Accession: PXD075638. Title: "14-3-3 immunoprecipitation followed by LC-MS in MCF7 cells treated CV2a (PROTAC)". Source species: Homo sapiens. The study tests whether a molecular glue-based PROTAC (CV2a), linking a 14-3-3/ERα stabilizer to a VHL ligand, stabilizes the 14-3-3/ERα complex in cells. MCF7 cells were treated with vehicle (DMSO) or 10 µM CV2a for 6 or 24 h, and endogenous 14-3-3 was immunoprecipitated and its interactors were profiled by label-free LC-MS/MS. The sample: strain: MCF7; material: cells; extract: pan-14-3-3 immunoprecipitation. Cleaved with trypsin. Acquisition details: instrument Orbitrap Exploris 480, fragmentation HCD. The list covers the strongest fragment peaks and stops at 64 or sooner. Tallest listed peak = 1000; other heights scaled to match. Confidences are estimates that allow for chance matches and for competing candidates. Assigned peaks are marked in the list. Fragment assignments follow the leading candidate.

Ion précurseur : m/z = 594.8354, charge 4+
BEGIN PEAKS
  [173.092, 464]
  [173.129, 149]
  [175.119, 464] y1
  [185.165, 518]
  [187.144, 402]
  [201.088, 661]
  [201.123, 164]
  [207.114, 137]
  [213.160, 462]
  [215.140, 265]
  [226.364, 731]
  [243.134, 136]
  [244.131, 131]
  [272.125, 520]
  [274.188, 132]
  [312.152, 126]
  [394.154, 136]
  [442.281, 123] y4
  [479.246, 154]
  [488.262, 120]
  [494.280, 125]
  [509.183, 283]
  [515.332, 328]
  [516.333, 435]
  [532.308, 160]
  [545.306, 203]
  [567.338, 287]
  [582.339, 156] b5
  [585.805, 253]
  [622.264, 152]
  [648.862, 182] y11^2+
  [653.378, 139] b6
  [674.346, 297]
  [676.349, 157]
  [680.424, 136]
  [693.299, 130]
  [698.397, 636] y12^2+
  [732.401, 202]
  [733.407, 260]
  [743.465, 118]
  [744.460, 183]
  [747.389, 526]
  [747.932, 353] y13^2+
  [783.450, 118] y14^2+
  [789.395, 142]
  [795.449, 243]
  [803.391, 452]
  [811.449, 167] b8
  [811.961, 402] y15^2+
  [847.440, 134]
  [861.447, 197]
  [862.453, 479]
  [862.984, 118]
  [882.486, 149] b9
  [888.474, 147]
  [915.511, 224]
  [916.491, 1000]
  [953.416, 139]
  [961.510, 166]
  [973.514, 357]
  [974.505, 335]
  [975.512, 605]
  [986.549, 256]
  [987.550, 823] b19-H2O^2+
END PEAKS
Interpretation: RPLSQATGAVVSRPVTWQGPLR - 0.90
Molecular formula: C105H174N34O29
Calculated mass: 2375.3186 Da
Mass error: -2.6 ppm
Intensity explained: 20%
Measured neutral mass: 2375.312 Da
Order not shown by the fragments: R1-Q5, S12-Q18, G19-L21